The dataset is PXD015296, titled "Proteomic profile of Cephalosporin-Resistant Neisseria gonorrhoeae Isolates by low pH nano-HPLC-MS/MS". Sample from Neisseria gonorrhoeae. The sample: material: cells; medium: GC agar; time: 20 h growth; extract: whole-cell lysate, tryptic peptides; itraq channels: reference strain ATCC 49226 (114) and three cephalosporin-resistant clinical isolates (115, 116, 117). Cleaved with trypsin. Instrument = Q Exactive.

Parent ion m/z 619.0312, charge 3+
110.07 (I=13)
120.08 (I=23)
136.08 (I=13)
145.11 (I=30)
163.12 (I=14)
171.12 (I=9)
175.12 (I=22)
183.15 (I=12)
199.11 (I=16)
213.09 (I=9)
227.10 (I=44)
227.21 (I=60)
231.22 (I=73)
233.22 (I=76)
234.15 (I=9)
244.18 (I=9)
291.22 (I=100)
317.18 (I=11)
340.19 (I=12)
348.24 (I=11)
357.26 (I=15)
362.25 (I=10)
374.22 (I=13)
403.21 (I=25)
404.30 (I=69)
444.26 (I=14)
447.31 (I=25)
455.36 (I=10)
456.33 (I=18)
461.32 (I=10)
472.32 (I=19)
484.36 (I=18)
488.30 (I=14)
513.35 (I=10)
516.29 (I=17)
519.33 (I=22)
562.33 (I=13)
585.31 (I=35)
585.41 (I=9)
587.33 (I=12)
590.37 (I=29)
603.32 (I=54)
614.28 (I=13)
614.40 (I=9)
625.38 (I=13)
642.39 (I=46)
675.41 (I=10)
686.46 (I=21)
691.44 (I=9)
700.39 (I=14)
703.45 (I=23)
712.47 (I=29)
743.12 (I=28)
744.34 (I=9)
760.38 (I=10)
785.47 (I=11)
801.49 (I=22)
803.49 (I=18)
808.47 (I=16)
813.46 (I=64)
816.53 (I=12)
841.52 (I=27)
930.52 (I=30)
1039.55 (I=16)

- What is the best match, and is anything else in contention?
  - [+144.1021]-VLVGEPSVEDTIAILR	very likely, 90%

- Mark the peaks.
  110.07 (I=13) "none"
120.08 (I=23) "none"
136.08 (I=13) "none"
145.11 (I=30) "whole tag"
163.12 (I=14) "none"
171.12 (I=9) "none"
175.12 (I=22) "y1"
183.15 (I=12) "none"
199.11 (I=16) "none"
213.09 (I=9) "none"
227.10 (I=44) "none"
227.21 (I=60) "none"
231.22 (I=73) "none"
233.22 (I=76) "none"
234.15 (I=9) "none"
244.18 (I=9) "b1"
291.22 (I=100) "none"
317.18 (I=11) "none"
340.19 (I=12) "none"
348.24 (I=11) "none"
357.26 (I=15) "b2"
362.25 (I=10) "none"
374.22 (I=13) "none"
403.21 (I=25) "none"
404.30 (I=69) "none"
444.26 (I=14) "none"
447.31 (I=25) "none"
455.36 (I=10) "none"
456.33 (I=18) "b3"
461.32 (I=10) "none"
472.32 (I=19) "y4"
484.36 (I=18) "none"
488.30 (I=14) "none"
513.35 (I=10) "b4"
516.29 (I=17) "none"
519.33 (I=22) "none"
562.33 (I=13) "none"
585.31 (I=35) "none"
585.41 (I=9) "y5"
587.33 (I=12) "none"
590.37 (I=29) "none"
603.32 (I=54) "none"
614.28 (I=13) "none"
614.40 (I=9) "a5"
625.38 (I=13) "none"
642.39 (I=46) "b5"
675.41 (I=10) "none"
686.46 (I=21) "y6"
691.44 (I=9) "none"
700.39 (I=14) "y13++"
703.45 (I=23) "none"
712.47 (I=29) "none"
743.12 (I=28) "none"
744.34 (I=9) "none"
760.38 (I=10) "none"
785.47 (I=11) "none"
801.49 (I=22) "y7"
803.49 (I=18) "none"
808.47 (I=16) "b7-H2O"
813.46 (I=64) "none"
816.53 (I=12) "none"
841.52 (I=27) "none"
930.52 (I=30) "y8"
1039.55 (I=16) "none"

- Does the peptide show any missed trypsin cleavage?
  Zero.